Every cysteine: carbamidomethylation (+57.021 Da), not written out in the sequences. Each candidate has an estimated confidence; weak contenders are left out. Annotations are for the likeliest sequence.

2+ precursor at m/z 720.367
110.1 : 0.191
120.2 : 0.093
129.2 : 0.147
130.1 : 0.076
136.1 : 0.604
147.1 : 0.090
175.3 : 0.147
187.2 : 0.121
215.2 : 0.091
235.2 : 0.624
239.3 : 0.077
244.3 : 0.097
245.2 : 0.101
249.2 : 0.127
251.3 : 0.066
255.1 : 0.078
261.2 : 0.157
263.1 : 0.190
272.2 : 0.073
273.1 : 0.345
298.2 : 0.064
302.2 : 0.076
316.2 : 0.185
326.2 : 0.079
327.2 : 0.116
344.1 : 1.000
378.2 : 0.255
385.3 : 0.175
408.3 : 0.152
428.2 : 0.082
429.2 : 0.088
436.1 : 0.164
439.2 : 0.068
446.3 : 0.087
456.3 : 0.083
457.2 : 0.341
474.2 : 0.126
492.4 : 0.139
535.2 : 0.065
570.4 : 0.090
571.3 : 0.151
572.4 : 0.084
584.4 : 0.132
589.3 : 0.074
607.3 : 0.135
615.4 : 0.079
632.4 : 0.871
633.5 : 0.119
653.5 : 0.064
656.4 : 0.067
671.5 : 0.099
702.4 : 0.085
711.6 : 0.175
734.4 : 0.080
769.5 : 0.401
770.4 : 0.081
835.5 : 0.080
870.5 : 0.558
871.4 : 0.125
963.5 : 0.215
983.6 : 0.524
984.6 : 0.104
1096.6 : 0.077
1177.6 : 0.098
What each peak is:
175.3	y1
535.2	y4
632.4	y5
769.5	y6
385.3	y6(2+)
870.5	y7
983.6	y8
492.4	y8(2+)
1096.6	y9
584.4	y10(2+)
273.1	b2
344.1	b3
457.2	b4
570.4	b5
671.5	b6
272.2	y2-NH3
615.4	y5-NH3
255.1	b2-H2O
326.2	b3-H2O
327.2	b3-NH3
439.2	b4-H2O
653.5	b6-H2O
245.2	a2
316.2	a3
429.2	a4
436.1	y7(2+) or y3
711.6	precursor-H2O(2+)
110.1	H immonium
120.2	F immonium
633.5	y5 iso1
770.4	y6 iso1
871.4	y7 iso1
984.6	y8 iso1
Call: [Acetyl]-DDAILTHPVFNR
Probability correct: 0.55
Close rivals: none in contention
Neutral mass: 1438.719 Da

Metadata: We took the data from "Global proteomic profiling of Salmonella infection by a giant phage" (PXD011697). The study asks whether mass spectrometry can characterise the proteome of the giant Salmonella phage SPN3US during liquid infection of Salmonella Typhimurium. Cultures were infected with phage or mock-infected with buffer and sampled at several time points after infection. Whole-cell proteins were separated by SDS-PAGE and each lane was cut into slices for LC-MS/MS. The sample: organism: Salmonella enterica serovar Typhimurium; material: cells; medium: M9CA medium with glucose. Proteolysis was carried out with trypsin. Data were collected on Orbitrap Fusion Lumos. Fragment m/z values are accurate only to about 0.5.